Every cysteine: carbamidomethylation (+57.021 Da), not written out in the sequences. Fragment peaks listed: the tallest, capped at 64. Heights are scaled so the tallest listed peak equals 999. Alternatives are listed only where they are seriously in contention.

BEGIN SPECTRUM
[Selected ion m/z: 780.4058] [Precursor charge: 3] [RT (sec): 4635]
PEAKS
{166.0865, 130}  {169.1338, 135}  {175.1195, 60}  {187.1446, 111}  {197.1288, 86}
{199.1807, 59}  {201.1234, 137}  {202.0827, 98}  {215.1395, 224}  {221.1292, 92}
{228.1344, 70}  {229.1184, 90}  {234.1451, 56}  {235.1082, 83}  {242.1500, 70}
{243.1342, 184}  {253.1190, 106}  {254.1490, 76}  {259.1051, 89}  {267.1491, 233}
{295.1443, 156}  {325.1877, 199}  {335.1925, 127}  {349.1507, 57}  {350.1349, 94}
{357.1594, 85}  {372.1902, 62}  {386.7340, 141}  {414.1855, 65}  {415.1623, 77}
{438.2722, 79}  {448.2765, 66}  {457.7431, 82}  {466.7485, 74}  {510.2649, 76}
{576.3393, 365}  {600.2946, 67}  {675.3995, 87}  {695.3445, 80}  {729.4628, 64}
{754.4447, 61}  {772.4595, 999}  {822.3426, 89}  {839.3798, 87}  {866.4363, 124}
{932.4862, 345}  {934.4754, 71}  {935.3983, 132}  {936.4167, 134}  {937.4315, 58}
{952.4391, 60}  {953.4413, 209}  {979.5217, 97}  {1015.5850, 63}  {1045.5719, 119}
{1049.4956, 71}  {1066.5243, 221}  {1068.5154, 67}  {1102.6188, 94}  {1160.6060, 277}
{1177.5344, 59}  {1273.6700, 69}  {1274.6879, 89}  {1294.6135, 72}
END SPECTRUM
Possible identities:
- FFASELSGNIIDICPVGALTSK (0.99)
Chemical formula: C105H167N25O33S | Calculated mass: 2338.1879 Da | Error: +3.3 ppm | Matched intensity: 73% | Precursor neutral mass: 2338.196 Da | Order taken from the database: A3-L6, S7-G8, G17-A18, S21-K22
Matched peaks:
* 772.4595 = y8
* 576.3393 = y6
* 932.4862 = y9
* 1160.6060 = y11
* 267.1491 = a2
* 215.1395 = int LT
* 1066.5243 = b10
* 953.4413 = b9
* 325.1877 = int PVGA
* 243.1342 = int EL
* 295.1443 = b2
* 386.7340 = y8++
* 201.1234 = int LS
* 169.1338 = int PV-CO
* 936.4167 = b9-NH3
* 335.1925 = y3
* 1045.5719 = y10
* 187.1446 = int LT-CO
* 229.1184 = int ID
* 259.1051 = int SGN
* 675.3995 = y7
* 839.3798 = b8
* 197.1288 = int PV
* 357.1594 = int CPV
* 457.7431 = y9-H2O++
* 695.3445 = b6
* 438.2722 = int PVGAL
* 254.1490 = int PVG
* 466.7485 = y9++
* 1294.6135 = b12
* 1049.4956 = b10-NH3
* 228.1344 = int NI
* 242.1500 = int GAL
* 1273.6700 = y12
* 448.2765 = y4
* 372.1902 = int LSGN
* 754.4447 = y8-H2O
* 234.1451 = y2
Probably co-isolated: ASTHIVEAGIIFSSAQLQSILR (3+, m/z 781.10): y1 175.1195, b5 510.2649, y6 729.4628, b9 866.4363, b10 979.5217, y9 1015.5850, y10 1102.6188

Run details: Peptides were produced with trypsin as the protease. Fragmentation mode: HCD.